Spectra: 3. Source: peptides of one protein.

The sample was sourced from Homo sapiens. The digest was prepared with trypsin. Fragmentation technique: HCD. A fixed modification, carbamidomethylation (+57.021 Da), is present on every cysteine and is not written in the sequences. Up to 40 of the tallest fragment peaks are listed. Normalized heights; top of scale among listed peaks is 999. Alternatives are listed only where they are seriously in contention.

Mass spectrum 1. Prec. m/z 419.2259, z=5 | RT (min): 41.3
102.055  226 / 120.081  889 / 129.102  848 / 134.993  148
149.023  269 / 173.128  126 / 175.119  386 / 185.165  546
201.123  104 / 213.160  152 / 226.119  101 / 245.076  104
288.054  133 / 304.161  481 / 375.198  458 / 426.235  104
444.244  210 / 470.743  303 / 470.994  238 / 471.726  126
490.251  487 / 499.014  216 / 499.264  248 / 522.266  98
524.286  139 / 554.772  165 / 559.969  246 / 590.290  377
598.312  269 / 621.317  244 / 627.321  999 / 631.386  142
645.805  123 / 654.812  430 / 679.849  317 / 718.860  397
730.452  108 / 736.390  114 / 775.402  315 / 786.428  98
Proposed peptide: VLSDKLKEAETRAEFAER (very strong, 99%)
Identified fragments:
m/z 627.321: y16^3
m/z 120.081: imm. F
m/z 185.165: a2
m/z 490.251: y8^2
m/z 304.161: y2
m/z 375.198: y3
m/z 654.812: y11^2
m/z 718.860: y12^2
m/z 175.119: y1
m/z 590.290: y10^2
m/z 775.402: y13^2
m/z 598.312: y15^3
m/z 559.969: y14^3
m/z 102.055: imm. E
m/z 444.244: internal-LSDK
m/z 554.772: y9^2
m/z 213.160: b2
m/z 524.286: b14^3
m/z 173.128: internal-LS-28
m/z 645.805: y11-18^2
m/z 201.123: internal-LS
m/z 522.266: y4

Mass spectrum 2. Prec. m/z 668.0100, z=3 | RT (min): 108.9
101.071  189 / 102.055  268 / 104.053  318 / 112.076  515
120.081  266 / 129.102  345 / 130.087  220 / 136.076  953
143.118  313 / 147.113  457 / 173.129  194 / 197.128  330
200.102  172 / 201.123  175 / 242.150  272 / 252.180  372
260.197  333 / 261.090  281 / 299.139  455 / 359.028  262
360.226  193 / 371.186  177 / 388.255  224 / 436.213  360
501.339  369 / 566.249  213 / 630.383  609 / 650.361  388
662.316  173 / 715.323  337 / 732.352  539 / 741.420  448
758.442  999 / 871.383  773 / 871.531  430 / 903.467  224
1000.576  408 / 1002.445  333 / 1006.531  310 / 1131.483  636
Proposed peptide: [Acetyl]-AQKDEEKMEIQEIQLK (very strong, 98%)
Identified fragments:
m/z 758.442: y6
m/z 1131.483: b9
m/z 630.383: y5
m/z 147.113: y1
m/z 741.420: y6-17
m/z 871.531: y7
m/z 1000.576: y8
m/z 501.339: y4
m/z 436.213: b7^2
m/z 129.102: y1-18
m/z 1002.445: b8
m/z 260.197: y2
m/z 104.053: imm. M
m/z 261.090: internal-ME
m/z 242.150: internal-IQ
m/z 102.055: imm. E
m/z 388.255: y3
m/z 130.087: y1-17
m/z 566.249: b9^2
m/z 101.071: imm. Q

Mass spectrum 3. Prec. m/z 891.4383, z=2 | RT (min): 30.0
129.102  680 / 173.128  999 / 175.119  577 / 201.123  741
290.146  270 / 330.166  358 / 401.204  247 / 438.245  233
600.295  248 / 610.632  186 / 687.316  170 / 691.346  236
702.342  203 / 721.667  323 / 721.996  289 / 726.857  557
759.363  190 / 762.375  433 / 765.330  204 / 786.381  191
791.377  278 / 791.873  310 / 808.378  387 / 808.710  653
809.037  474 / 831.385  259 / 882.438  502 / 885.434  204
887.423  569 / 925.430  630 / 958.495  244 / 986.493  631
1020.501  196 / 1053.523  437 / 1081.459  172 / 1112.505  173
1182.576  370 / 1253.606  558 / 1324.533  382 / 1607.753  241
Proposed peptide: SLEAQAEKYSQKEDR (very strong, 99%)
Identified fragments:
m/z 173.128: a2
m/z 201.123: b2
m/z 925.430: y7
m/z 175.119: y1
m/z 1253.606: y10
m/z 726.857: y12^2
m/z 882.438: prec-18^2
m/z 1053.523: y8
m/z 762.375: y6
m/z 1182.576: y9
m/z 330.166: b3
m/z 791.873: y13^2 13C
m/z 791.377: y13^2
m/z 290.146: y2
m/z 600.295: b6
m/z 401.204: b4
m/z 1607.753: b14
m/z 691.346: y11^2
m/z 1020.501: b9

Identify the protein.
Tropomyosin alpha-1 chain (TPM1, P09493).

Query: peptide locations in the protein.
AQKDEEKMEIQEIQLK (134-149), SLEAQAEKYSQKEDR (206-220), VLSDKLKEAETRAEFAER (227-244).

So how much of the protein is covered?
49 of 284 residues covered (17%).